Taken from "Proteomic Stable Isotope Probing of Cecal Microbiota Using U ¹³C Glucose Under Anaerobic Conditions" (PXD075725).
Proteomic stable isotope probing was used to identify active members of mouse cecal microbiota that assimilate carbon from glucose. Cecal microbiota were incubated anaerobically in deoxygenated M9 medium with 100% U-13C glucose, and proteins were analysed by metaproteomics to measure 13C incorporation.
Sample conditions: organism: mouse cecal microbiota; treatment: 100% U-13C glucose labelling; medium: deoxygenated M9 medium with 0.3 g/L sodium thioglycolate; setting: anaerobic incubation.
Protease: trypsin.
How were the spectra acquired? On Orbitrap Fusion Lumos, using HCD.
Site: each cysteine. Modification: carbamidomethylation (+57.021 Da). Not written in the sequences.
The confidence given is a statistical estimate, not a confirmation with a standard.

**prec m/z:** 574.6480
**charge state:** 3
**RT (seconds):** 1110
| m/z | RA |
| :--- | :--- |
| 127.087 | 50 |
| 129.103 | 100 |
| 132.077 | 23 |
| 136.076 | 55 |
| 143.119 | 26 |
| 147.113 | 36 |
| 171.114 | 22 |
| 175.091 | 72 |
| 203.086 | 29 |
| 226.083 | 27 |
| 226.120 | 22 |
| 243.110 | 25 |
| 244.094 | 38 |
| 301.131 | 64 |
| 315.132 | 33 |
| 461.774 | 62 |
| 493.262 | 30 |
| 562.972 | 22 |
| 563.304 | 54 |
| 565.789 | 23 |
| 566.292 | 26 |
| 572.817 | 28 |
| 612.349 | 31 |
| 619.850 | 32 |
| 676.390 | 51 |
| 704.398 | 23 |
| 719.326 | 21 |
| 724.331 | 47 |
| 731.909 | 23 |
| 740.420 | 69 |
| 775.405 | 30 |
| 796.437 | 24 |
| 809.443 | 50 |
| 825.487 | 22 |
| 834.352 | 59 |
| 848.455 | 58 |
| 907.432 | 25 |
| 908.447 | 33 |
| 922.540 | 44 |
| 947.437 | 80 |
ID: NQQLLLREESHLNK
Reliability: 0.90
Mods: none
Monoisotopic mass: 1720.9220 Da
Precursor error: +0.1 ppm
Explained intensity: 26%
Bonds covered: 5 of 13
Observed mass: 1720.922 Da
Order not shown by the fragments: N1-Q2, L6-N13
Marked peaks:
* 129.103 = y(1)-18
* 147.113 = y(1)
* 226.083 = b(2)-17
* 243.110 = b(2)
* 563.304 = y(9)(2+)
* 619.850 = y(10)(2+)
* 676.390 = y(11)(2+)
* 731.909 = y(12)-17(2+)
* 740.420 = y(12)(2+)